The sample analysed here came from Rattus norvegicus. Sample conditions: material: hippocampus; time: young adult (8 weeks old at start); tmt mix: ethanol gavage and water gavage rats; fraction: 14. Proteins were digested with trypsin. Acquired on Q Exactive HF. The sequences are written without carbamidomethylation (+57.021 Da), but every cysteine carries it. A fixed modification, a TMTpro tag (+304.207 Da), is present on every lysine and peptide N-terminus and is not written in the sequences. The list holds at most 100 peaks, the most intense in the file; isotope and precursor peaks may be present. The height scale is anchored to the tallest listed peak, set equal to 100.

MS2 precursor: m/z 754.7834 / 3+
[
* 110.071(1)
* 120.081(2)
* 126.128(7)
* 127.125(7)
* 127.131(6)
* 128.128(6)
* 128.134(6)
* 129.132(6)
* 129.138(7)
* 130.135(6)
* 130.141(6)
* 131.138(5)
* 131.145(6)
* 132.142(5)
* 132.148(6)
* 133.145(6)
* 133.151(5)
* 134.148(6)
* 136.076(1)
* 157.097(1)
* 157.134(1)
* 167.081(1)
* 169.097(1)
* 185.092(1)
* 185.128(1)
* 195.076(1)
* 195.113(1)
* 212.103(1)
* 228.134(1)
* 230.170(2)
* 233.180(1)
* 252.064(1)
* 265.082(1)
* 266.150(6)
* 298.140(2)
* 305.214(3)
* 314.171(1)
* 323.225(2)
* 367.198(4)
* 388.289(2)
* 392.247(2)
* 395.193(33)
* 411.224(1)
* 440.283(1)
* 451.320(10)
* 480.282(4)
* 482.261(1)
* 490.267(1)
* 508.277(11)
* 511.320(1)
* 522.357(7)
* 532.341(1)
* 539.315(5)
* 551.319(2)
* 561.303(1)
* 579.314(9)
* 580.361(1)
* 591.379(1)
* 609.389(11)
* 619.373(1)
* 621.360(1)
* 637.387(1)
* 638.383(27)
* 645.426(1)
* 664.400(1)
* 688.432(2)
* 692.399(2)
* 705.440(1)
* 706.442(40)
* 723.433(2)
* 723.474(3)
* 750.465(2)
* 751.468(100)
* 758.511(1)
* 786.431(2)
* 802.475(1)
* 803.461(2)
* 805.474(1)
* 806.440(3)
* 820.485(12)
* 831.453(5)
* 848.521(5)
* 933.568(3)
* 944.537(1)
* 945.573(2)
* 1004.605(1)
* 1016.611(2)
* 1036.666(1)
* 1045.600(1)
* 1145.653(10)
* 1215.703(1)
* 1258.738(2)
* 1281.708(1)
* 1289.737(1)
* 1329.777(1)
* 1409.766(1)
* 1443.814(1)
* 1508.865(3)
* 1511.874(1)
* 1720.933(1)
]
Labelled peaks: 451.320 -> y1; 522.357 -> y2; 609.389 -> y3; 706.442 -> y4; 820.485 -> y5; 933.568 -> y6; 1004.605 -> y7; 1511.874 -> y12; 392.247 -> b1; 539.315 -> b2; 638.383 -> b3; 751.468 -> b4; 848.521 -> b5; 945.573 -> b6; 1016.611 -> b7; 1145.653 -> b8; 1258.738 -> b9; 1329.777 -> b10; 591.379 -> y3-18; 688.432 -> y4-18; 802.475 -> y5-18; 803.461 -> y5-17; 511.320 -> a2; 723.474 -> a4; 157.097 -> int PS-28; 157.134 -> int LA-28; 167.081 -> int PS-18; 169.097 -> int PA; 185.092 -> int PS; 185.128 -> int LA; 195.113 -> int PP; 212.103 -> int NP; 228.134 -> int IN; 266.150 -> int PPA; 298.140 -> int PAE; 314.171 -> int AEL; 395.193 -> int PPAE; 411.224 -> int PAEL; 482.261 -> int PAELA; 508.277 -> int PPAEL; 579.314 -> int PPAELA; 120.081 -> immonium F; 305.214 -> tag ion; 126.128 -> reporter; 127.125 -> reporter; 127.131 -> reporter; 128.128 -> reporter; 128.134 -> reporter; 129.132 -> reporter; 129.138 -> reporter; 130.135 -> reporter; 130.141 -> reporter; 131.138 -> reporter; 131.145 -> reporter; 132.142 -> reporter; 132.148 -> reporter; 133.145 -> reporter; 133.151 -> reporter; 134.148 -> reporter
Possible identities:
#1 SFVIPPAELAINPSAK [0.99]
Mods: only the fixed ones | Calculated mass: 2261.3280 Da | Mass error: +0.1 ppm | Taxon: Rattus norvegicus | Observed mass: 2261.328 Da